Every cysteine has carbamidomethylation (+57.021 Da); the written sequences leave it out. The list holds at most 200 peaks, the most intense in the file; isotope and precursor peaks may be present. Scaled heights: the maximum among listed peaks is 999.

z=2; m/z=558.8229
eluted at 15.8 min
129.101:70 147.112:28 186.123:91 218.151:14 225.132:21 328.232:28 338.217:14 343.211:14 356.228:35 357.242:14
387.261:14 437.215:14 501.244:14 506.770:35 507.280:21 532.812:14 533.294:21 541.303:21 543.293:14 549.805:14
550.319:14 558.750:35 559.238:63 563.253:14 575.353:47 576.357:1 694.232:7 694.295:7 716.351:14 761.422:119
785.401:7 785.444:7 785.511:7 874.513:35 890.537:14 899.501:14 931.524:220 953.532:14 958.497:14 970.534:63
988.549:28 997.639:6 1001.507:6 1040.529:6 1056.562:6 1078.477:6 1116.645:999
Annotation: 147.112 y1+; 218.151 y2+; 575.353 y5+; 761.422 y7+; 874.513 y8+; 931.524 y9+; 186.123 b2+; 356.228 b4+; 899.501 b9+; 970.534 b10+; 129.101 y1-H2O+; 225.132 b3-H2O+; 338.217 b4-H2O+; 328.232 a4+; 550.319 precursor-NH3++; 1116.645 precursor+; 576.357 y5+ isotope
Peptide call: GKGIGEPLFAK
Certainty: high, 99%
Modifications: none; Elemental formula: C52H85N13O14; Theoretical neutral mass: 1115.6339 Da; Error: -2.4 ppm; Backbone bonds with an ion: 6 of 10; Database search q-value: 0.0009

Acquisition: Experimental condition: organism: Schwanniomyces etchellsii; strain: CECT 11406; material: yeast cells. Digest: trypsin. For these measurements the instrument was TripleTOF 6600+.